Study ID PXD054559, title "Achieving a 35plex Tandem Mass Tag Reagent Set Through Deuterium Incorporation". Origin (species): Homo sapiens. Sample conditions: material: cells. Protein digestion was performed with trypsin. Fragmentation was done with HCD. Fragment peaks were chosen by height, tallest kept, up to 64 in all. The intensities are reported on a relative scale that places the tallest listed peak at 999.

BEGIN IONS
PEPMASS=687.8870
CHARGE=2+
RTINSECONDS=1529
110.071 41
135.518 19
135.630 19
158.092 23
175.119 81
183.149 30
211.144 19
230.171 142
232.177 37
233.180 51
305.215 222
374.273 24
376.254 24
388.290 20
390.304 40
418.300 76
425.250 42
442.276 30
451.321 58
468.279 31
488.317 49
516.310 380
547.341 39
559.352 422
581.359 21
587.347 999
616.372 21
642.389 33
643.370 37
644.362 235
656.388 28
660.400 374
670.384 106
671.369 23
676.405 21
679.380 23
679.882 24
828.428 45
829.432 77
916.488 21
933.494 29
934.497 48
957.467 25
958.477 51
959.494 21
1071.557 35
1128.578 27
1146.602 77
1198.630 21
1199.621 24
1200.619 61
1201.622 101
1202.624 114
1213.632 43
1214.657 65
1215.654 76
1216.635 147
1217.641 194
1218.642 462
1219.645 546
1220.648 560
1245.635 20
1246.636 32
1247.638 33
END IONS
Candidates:
1. [+304.2071]-LEQNGSPLGR (0.90)
Modifications: a TMTpro tag on the N-terminus
Elemental formula: C52[13C]7H100N16[15N]2O19
Monoisotopic mass: 1373.7588 Da
Error: +0.5 ppm
Explained intensity: 11%
Protein's organism: Homo sapiens
Neutral mass: 1373.759 Da
Annotation: y1-NH3 at 158.092, y1 at 175.119, cleaved tag at 305.215, a1 at 390.304, b1 at 418.300, y4-NH3 at 425.250, y4 at 442.276, b2 at 547.341, y8 at 828.428, b5-NH3 at 829.432, b6 at 933.494, y9 at 957.467